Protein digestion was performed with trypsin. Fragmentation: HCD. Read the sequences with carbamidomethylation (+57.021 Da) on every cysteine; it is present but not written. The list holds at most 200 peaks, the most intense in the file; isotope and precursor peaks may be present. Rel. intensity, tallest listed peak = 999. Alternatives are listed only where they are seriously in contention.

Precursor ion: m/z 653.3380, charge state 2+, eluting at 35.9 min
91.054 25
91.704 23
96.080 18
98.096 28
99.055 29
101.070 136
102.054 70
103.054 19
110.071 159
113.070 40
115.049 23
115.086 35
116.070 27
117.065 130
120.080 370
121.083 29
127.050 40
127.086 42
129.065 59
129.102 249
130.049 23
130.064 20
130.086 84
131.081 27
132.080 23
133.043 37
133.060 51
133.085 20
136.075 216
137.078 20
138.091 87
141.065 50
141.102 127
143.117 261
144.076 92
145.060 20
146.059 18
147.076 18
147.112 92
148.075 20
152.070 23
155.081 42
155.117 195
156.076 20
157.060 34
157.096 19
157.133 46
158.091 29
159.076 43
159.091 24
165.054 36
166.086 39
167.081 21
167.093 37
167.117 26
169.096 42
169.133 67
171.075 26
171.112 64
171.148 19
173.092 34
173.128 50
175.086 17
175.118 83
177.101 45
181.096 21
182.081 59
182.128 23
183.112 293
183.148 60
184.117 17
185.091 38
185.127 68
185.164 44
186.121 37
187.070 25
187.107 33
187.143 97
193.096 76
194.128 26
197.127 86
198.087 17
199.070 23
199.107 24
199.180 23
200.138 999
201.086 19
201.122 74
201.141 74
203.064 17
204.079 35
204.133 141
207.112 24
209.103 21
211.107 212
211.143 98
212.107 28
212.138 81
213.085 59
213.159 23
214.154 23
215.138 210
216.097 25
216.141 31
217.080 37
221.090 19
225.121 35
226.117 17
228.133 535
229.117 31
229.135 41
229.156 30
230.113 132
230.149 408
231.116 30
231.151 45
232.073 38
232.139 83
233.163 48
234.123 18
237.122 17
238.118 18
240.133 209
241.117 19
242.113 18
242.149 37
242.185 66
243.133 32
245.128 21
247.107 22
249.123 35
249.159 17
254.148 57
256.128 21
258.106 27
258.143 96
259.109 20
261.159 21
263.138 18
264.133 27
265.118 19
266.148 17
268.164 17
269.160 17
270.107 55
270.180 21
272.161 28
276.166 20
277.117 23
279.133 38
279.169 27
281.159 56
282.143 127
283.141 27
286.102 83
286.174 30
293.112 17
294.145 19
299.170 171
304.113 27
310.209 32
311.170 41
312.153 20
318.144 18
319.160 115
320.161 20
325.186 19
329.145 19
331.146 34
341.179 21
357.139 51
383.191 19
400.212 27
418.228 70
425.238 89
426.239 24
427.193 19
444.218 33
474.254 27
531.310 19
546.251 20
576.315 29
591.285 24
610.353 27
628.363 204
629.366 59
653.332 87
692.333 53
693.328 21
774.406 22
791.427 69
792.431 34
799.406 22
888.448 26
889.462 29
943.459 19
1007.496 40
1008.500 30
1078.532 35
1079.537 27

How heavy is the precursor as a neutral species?
Subtract 1.00728 from the m/z and multiply the result by 2: 1304.661 Da.

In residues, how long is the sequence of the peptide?
The peptide has 12 residues.

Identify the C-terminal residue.
K, that is, lysine.

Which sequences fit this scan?
1. NLASEYPLVDGK 99%

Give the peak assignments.
m/z 147.112: y1
m/z 204.133: y2
m/z 319.160: y3
m/z 418.228: y4
m/z 531.310: y5
m/z 628.363: y6
m/z 791.427: y7
m/z 1007.496: y9
m/z 1078.532: y10
m/z 228.133: b2
m/z 299.170: b3
m/z 888.448: b8
m/z 129.102: y1-H2O
m/z 130.086: y1-NH3
m/z 186.121: y2-H2O
m/z 187.107: y2-NH3
m/z 610.353: y6-H2O
m/z 774.406: y7-NH3
m/z 211.107: b2-NH3
m/z 281.159: b3-H2O
m/z 282.143: b3-NH3
m/z 200.138: a2
m/z 653.332: precursor++
m/z 254.148: int LAS-H2O
m/z 272.161: int LAS
m/z 310.209: int PLV
m/z 425.238: int PLVD
m/z 102.054: immonium E
m/z 136.075: immonium Y
m/z 137.078: immonium Y isotope
m/z 201.141: a2 isotope
m/z 229.135: b2 isotope
m/z 320.161: y3 isotope
m/z 426.239: int PLVD isotope
m/z 629.366: y6 isotope
m/z 792.431: y7 isotope
m/z 1008.500: y9 isotope
m/z 1079.537: y10 isotope